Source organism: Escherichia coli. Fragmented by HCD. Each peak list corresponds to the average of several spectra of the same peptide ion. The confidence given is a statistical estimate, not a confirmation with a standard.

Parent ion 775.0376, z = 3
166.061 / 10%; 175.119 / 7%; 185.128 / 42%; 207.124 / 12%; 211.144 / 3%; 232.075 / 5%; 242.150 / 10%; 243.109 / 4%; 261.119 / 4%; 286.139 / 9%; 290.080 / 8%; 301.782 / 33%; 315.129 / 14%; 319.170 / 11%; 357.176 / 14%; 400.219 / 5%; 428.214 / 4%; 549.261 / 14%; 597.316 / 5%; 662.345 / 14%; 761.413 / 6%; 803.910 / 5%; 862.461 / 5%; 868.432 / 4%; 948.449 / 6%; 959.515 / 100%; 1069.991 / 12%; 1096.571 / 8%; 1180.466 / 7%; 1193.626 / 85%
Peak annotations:
175.12  y1+
319.17  y3+
549.26  y5+
662.35  y6+
761.41  y7+
862.46  y8+
959.52  y9+
1096.57  y10+
1193.63  y11+
597.32  y11++
803.91  y15++
868.43  y16++
948.45  y17++
1069.99  y20++
185.13  b2+
242.15  b3+
357.18  b4+
428.21  b5+
400.22  a5+
211.14  LP internal
232.08  AC(+57.02) internal
286.14  IGD internal
290.08  C(+57.02)E internal
Leading candidate: AIGDAC(+57.02)EENGLPHPTVITESGR
Probability correct: 0.99
Modifications: carbamidomethylation on C6
Molecular formula: C96H155N29O36S
Calculated mass: 2322.0910 Da
Explained intensity: 82%
Bond coverage: 15 of 21
Order not shown by the fragments: A1-I2, E8-L11, T18-E19, S20-G21